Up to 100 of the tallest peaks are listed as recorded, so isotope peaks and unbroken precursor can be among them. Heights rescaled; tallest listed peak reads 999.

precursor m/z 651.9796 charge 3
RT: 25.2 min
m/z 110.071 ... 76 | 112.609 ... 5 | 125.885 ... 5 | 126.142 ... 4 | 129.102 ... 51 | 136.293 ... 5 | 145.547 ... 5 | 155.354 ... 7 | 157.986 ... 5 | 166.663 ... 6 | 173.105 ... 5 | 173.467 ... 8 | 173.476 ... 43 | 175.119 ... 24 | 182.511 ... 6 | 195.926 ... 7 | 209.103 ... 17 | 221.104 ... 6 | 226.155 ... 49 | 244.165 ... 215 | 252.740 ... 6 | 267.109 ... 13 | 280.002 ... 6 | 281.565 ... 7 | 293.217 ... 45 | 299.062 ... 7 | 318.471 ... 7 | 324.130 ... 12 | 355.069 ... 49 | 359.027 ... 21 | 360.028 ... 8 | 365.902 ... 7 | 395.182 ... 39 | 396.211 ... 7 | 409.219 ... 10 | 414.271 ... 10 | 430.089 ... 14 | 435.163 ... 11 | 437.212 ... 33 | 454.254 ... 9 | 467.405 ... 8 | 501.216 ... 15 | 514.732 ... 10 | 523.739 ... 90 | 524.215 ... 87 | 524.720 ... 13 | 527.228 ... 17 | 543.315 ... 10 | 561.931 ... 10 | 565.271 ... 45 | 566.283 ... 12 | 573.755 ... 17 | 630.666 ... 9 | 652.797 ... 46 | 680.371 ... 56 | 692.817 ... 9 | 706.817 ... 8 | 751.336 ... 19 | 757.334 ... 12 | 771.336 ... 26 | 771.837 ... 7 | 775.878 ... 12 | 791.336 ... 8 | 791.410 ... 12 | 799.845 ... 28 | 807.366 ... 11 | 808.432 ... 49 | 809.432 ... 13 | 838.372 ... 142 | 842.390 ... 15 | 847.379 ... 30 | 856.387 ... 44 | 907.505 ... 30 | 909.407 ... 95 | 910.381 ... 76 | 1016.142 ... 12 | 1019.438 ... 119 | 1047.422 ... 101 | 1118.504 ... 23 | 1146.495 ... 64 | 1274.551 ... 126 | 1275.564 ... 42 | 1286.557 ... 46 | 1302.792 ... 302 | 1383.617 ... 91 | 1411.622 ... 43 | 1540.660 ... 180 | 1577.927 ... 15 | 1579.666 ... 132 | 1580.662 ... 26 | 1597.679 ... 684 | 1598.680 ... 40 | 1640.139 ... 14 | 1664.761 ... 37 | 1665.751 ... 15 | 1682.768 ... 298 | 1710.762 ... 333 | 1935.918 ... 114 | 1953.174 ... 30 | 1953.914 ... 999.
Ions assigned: 244.17 = y2+ +PK, 414.27 = y4+ +GL, 543.32 = y5+ +E, 680.37 = y6+ +H, 808.43 = y7+ +Q, 907.51 = y8+ +V, 454.25 = y8++, 807.37 = b6+, 910.38 = b7+ +C, 1047.42 = b8+ +H, 524.22 = b8++, 1146.50 = b9+ +V, 573.76 = b9++, 1274.55 = b10+ +Q, 1411.62 = b11+ +H, 1540.66 = b12+ +E, 1597.68 = b13+ +G, 1710.76 = b14+ +L, 129.10 = y1-H2O+, 226.16 = y2-H2O+, 791.41 = y7-NH3+, 396.21 = y7-NH3++, 565.27 = y10-H2O++, 775.88 = y13-NH3++, 395.18 = b6-H2O++, 1579.67 = b13-H2O+, 847.38 = b14-NH3++, 1019.44 = a8+, 1118.50 = a9+, 1383.62 = a11+, 1682.77 = a14+, 1953.91 = prec+, 267.11 = internal HE, 324.13 = internal HEG, 437.21 = internal HEGL, 110.07 = imm H, 524.72 = b8++ isotope, 809.43 = y7+ isotope, 1275.56 = b10+ isotope, 1580.66 = b13-H2O+ isotope, 1598.68 = b13+ isotope
Best hit: EEQRYTCHVQHEGLPK
Conf.: confident, 99%
Molecular formula: C83H128N26O27S | Calculated monoisotopic mass: 1952.9163 Da | Mass error: +0.3 ppm | Share of listed intensity explained: 73% | Cleavages seen: 9 of 15 | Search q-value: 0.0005 | Measured neutral mass: 1952.917 Da | Stretches of unproven order: E1-T6, P15-K16

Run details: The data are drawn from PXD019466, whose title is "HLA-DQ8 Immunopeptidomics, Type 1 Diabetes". The sample was taken from Homo sapiens. Recorded for this sample: material: B lymphoblastoid cells (EBV-transformed), HLA-DQ8 immunopurified peptides; extract: anti-HLA-DQ immunoaffinity, acid elution. Keep in mind that nobody digested this sample with a protease before measuring it. The instrument used was Orbitrap Fusion.